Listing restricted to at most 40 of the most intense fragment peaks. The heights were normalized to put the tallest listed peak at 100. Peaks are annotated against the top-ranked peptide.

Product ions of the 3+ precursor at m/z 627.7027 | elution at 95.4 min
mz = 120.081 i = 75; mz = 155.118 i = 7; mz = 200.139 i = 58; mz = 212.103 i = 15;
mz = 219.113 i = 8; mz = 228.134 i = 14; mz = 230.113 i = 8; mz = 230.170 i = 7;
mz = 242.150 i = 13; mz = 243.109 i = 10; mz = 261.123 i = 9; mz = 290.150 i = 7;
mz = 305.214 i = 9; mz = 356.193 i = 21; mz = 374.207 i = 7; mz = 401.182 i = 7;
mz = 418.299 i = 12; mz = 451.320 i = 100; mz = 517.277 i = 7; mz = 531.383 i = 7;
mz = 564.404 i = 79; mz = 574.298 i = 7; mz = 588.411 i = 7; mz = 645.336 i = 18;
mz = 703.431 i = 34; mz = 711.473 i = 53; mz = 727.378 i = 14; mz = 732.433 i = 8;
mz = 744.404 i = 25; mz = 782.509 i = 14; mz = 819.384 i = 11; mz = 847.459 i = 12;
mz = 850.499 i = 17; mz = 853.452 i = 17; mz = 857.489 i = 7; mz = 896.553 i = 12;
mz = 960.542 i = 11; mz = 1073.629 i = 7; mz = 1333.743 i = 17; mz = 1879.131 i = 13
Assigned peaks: y1 +K(tmtpro) (451.320), y2 +L (564.404), y3 +F (711.473), y4 +A (782.509), y5 +N (896.553), b2 +NI (228.134), b3 +Q (356.193), b5 +AF (574.298), b6 +A (645.336), b7 +V (744.404), b8 +L (857.489), b7-NH3 (727.378), a2 (200.139), int(AF) (219.113), int(IQ) (242.150), int(QN) (243.109), int(AFA) (290.150), immonium F (120.081), intact tag (305.214)
Likeliest peptide: NIQAFAVLQNAFLK(tmtpro)
Confidence in the match: high
Formula: C82[13C]7H142N20[15N]2O22
Precursor error: +1.0 ppm
Cleavages seen: 11 of 13
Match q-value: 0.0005
Stretches of unproven order: N1-I2, A4-F5

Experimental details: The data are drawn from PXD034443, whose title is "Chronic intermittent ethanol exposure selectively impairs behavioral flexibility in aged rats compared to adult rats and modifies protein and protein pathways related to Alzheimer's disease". Species sampled: Rattus norvegicus. Sample details: material: hippocampus; time: young adult (8 weeks old at start); tmt mix: ethanol gavage and water gavage rats; fraction: 18. Proteolytic enzyme: trypsin. The instrument in this experiment was Q Exactive HF.